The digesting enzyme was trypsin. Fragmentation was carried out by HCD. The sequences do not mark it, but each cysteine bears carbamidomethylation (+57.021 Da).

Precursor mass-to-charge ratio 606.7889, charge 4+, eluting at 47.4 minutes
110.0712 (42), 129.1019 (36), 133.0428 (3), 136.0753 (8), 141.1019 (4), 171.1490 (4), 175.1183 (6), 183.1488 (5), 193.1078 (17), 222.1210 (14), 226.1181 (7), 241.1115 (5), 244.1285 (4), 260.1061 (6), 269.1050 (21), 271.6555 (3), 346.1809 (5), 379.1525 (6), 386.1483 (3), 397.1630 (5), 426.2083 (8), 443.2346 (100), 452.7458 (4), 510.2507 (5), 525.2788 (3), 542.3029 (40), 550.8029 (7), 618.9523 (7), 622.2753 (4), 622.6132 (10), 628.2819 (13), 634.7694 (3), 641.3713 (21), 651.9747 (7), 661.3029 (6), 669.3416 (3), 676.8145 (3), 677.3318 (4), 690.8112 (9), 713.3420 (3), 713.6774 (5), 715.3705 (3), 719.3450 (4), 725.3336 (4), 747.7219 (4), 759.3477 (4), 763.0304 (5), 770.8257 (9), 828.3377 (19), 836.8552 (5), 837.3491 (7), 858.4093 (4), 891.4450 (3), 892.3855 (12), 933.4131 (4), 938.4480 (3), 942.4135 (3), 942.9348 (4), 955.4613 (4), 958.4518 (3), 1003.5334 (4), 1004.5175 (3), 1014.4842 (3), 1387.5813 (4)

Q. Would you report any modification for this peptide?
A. None.

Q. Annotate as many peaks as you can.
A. 443.2346 [y4], 110.0712 [H immonium], 542.3029 [y5], 641.3713 [y6], 269.1050 [b2], 828.3377 [b12++], 222.1210 [y4++], 628.2819 [b14+++], 892.3855 [b13++], 770.8257 [b11++], 690.8112 [b10++], 136.0753 [Y immonium], 426.2083 [y4-NH3], 260.1061 [int. MQ], 379.1525 [b3-H2O], 175.1183 [y1], 661.3029 [b15+++], 510.2507 [b4], 241.1115 [a2], 346.1809 [y3], 397.1630 [b3], 763.0304 [y18+++], 244.1285 [int. DK], 719.3450 [y17+++], 933.4131 [b14-NH3++], 271.6555 [y5++], 525.2788 [y5-NH3], 1014.4842 [y16++], 133.0428 [C(cam) immonium]

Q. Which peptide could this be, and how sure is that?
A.
  HMQLYCDRYLCDKVVPGNR [0.99]